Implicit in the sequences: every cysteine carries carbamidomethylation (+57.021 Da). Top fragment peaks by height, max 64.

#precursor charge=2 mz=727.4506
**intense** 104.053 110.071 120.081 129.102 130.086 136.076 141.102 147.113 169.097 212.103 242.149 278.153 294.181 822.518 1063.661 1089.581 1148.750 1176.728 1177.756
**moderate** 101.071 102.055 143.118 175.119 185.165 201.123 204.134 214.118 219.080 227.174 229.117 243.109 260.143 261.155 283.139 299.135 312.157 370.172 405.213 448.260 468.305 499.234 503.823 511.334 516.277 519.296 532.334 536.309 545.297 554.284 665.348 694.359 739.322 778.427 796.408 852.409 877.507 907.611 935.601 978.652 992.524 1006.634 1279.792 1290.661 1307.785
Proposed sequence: LQLRPTLIAGIMK - 0.99
PTMs: none | Formula: C66H120N18O16S | Mass error: +1.1 ppm | Backbone bonds with an ion: 8 of 12 | Protein's organism: Mus musculus | Measured neutral mass: 1452.887 Da
Identified fragments:
147.113 → y1
1063.661 → b10
278.153 → y2
129.102 → y1-H2O
130.086 → y1-NH3
822.518 → b7
104.053 → immonium M
242.149 → b2
935.601 → b8
532.334 → b10^2
1307.785 → b12
1279.792 → a12
448.260 → y4
468.305 → b8^2
519.296 → y5
503.823 → b9^2
101.071 → immonium Q
260.143 → y2-H2O
511.334 → b4
1006.634 → b9
907.611 → a8

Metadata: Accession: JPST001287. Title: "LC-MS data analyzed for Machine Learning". The sample was obtained from Mus musculus. Method study using machine learning to classify true peptide chromatographic peaks versus noise in LC-MS/MS data. Tryptic digests of a single mouse liver were analysed unlabelled for algorithm training and evaluation, and as a 1:1 mixture of light and heavy dimethyl-labelled peptides for a quantitative test. Peptides were produced with trypsin as the protease. The instrument in this experiment was Q Exactive.